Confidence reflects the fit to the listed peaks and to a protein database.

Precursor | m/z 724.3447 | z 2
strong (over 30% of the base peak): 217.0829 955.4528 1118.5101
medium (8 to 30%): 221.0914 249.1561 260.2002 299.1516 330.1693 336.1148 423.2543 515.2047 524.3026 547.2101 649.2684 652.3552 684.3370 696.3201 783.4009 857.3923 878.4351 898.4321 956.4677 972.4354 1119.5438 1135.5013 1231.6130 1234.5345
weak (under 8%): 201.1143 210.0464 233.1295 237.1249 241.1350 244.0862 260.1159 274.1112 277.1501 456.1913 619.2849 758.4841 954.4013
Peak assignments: b2 (217.0829); int YG (221.0914); y2 (260.2002); b3 (330.1693); y3 (423.2543); y4 (524.3026); y5 (652.3552); y6 (783.4009); y7 (898.4321); y8 (955.4528); y9 (1118.5101); y10 (1231.6130)
Match: SEIYGDMQTYLK
Conf.: 99%
Matched intensity: 59%; Measured neutral mass: 1446.675 Da; Order not shown by the fragments: S1-E2, L11-K12

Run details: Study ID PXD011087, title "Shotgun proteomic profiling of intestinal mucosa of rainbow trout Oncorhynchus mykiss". The sample was prepared from Oncorhynchus mykiss. Sample conditions: material: posterior intestinal mucosa; treatment: Yersinia ruckeri biotype 1 (CSF007-82) bath exposure; time: 3 days post exposure; extract: FASP tryptic digest. Proteins were cut into peptides with trypsin. Note that the instrument was TripleTOF 5600.